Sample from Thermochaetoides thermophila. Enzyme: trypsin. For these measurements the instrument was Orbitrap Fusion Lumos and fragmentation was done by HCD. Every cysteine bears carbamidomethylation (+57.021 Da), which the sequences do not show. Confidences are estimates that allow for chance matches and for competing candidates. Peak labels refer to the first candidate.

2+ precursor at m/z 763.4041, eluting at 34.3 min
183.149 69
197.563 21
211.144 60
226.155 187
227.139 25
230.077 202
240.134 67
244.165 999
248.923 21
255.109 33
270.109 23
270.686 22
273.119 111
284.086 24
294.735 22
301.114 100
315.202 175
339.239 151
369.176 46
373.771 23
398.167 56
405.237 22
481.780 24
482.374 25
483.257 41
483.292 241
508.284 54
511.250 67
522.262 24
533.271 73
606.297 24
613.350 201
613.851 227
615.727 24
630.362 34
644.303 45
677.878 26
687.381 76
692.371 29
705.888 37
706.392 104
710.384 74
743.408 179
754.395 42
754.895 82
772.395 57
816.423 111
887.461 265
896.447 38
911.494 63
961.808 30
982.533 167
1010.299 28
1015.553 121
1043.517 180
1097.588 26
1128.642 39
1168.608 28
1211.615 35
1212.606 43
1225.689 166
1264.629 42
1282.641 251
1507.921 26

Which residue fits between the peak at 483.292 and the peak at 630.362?
Gap 147.070: phenylalanine (F), residue mass 147.068.

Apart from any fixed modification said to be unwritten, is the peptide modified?
Yes. To be listed: deamidation on N1.

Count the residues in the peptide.
Its length is 16 residues.

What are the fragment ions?
244.165 y(2) +PK; 315.202 y(3) +A; 483.292 y(5) +PA; 630.362 y(6) +F; 687.381 y(7) +G; 816.423 y(8) +E; 887.461 y(9) +A; 1015.553 y(10) +K; 508.284 y(10)++; 1128.642 y(11) +L; 1225.689 y(12) +P; 613.350 y(12)++; 705.888 y(15)++ +GGA; 230.077 b(3) +N(deam)GG; 301.114 b(4) +A; 398.167 b(5) +P; 511.250 b(6) +L; 710.384 b(8) +KA; 896.447 b(10) +EG; 1043.517 b(11) +F; 522.262 b(11)++; 1211.615 b(13) +PA; 1282.641 b(14) +A; 226.155 y(2)-H2O; 227.139 y(2)-NH3; 284.086 b(4)-NH3; 692.371 b(8)-H2O; 1264.629 b(14)-H2O; 273.119 a(4); 483.257 a(6); 754.395 precursor-H2O++; 754.895 precursor-NH3++; 183.149 int. PL-CO; 211.144 int. PL; 240.134 int. PAA; 339.239 int. PLK; 613.851 y(12)++ M+1

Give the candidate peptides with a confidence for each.
N(deam)GGAPLKAEGFPAAPK (0.98)

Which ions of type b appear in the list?
b3, b4, b5, b6, b8, b10, b11, b13 and b14.

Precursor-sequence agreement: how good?
Theoretical m/z = 763.4041, thus error = 0.0 ppm.

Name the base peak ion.
m/z 244.165 = y(2); the last 2 residues (PK), charge 1+.

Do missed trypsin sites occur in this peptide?
1 in total, after K7.